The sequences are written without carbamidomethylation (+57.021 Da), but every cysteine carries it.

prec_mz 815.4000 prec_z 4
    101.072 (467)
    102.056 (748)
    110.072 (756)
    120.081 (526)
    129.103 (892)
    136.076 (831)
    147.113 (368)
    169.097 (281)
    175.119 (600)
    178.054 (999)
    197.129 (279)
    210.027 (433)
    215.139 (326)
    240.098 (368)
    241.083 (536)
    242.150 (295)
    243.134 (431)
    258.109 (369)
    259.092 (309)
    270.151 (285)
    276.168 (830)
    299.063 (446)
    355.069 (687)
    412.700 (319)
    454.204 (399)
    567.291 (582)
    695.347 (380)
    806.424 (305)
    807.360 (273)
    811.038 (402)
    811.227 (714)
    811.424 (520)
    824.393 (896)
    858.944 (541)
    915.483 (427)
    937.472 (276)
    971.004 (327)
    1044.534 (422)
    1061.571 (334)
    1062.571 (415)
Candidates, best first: {"[Acetyl]-M[Oxidation]QQNIQELEEQLEEEESARQKLQLEK": 0.60}
Fragment annotation: 101.072 (imm Q), 102.056 (imm E), 129.103 (y1-H2O+), 147.113 (y1+), 858.944 (y14++), 915.483 (y15++), 971.004 (y16-NH3++)

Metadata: Derived from Homo sapiens. Conditions of this sample: material: peripheral blood mononuclear cells; treatment: inflammatory stimulation; extract: cytoplasmic protein fraction; method: Q Exactive, shotgun LC-MS/MS. Enzyme used for proteolysis: trypsin. The technique used to fragment the peptides was HCD.